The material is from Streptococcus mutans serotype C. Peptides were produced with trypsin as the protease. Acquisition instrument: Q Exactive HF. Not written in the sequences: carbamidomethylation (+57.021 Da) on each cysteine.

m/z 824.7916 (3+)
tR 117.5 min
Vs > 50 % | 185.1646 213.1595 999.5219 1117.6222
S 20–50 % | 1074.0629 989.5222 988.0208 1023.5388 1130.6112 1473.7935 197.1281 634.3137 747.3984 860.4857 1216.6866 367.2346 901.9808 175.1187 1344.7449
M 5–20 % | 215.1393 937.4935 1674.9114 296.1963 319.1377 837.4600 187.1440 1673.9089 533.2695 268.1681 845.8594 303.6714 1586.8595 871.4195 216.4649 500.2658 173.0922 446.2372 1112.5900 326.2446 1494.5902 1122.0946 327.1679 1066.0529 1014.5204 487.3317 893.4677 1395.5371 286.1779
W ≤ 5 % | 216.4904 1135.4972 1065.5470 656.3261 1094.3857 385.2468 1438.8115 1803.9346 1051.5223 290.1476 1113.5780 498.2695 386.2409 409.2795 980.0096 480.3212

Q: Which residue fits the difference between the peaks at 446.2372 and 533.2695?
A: A gap of 87.0323 fits serine (S), residue mass 87.0320.

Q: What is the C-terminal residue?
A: Arginine (R).

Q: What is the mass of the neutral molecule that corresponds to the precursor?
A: 2471.353 Da, found by subtracting 1.00728 from the m/z and multiplying the difference by 3.

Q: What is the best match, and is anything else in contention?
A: IVITATAESIEQVKELLTSGVDR
Reliability: 0.99

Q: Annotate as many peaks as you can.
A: a2+ (185.1646), b2+ (213.1595), y10+ (1117.6222), y20++ (1074.0629), y9+ (989.5222), y18++ (988.0208), y19++ (1023.5388), y21++ (1130.6112), y13+ (1473.7935), internal-IT-H2O (197.1281), y6+ (634.3137), y7+ (747.3984), y8+ (860.4857), y11+ (1216.6866), y16++ (901.9808), y1+ (175.1187), y12+ (1344.7449), internal-IT (215.1393), y17++ (937.4935), y15+ isotope (1674.9114), y15++ (837.4600), internal-IT-CO (187.1440), y15+ (1673.9089), y5+ (533.2695), internal-ITA-H2O (268.1681), y14+ (1586.8595), internal-TA (173.0922), y4+ (446.2372), b3+ (326.2446), y21-NH3++ (1122.0946), y20-NH3++ isotope (1066.0529), y19-H2O++ (1014.5204), y16-NH3++ (893.4677), internal-ITA (286.1779), y20-NH3++ (1065.5470), internal-VITA (385.2468), y2+ (290.1476), b4-H2O+ (409.2795), b5-H2O+ (480.3212)

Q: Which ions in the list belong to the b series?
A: b2 and b3.

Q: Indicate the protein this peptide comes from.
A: Protease (SMU_759, Q8DUX5), residues 4 to 26.

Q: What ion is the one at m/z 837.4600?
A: m/z 837.4600 is due to y15++, that is, the last 15 residues (SIEQVKELLTSGVDR), charge 2+.

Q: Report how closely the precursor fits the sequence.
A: The calculated m/z comes out at 824.7900, for an error of +1.9 ppm.